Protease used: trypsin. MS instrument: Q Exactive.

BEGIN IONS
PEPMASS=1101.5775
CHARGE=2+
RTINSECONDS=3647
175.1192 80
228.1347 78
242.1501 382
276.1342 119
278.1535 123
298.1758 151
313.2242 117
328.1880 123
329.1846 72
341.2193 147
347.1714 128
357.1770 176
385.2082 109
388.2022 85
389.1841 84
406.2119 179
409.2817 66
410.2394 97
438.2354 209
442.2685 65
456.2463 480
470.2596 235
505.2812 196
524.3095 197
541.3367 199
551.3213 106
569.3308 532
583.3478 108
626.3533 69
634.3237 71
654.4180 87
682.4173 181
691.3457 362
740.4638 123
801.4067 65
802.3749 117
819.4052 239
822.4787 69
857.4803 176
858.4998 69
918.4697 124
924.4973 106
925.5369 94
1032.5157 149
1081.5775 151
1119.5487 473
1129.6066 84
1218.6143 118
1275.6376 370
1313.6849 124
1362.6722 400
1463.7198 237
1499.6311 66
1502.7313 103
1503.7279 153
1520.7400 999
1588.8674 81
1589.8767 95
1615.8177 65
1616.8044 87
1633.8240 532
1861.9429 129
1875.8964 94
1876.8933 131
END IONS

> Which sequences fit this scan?
AGLVDILGTSGVSNVQGEVQMK
Assignment confidence: 0.99

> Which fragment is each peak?
y(15)	1520.7400
b(6)	569.3308
y(16)	1633.8240
b(5)	456.2463
y(10)	1119.5487
y(13)	1362.6722
b(3)	242.1501
y(12)	1275.6376
y(6)	691.3457
y(7)	819.4052
y(14)	1463.7198
b(5)-18	438.2354
a(6)	541.3367
y(4)	505.2812
b(7)	682.4173
y(3)	406.2119
internal-EVQ	357.1770
y(15)-18 iso1	1503.7279
y(9)	1032.5157
b(4)	341.2193
y(18)	1861.9429
y(8)	918.4697
y(2)	278.1535
internal-LVD	328.1880
y(11)	1218.6143
y(7)-17	802.3749
a(4)	313.2242
internal-GLVD	385.2082
b(6)-18	551.3213
y(15)-18	1502.7313
a(7)	654.4180
y(16)-17	1616.8044
y(3)-18	388.2022
y(3)-17	389.1841
internal-VQ	228.1347
y(5)	634.3237
b(9)-18	822.4787
y(16)-18	1615.8177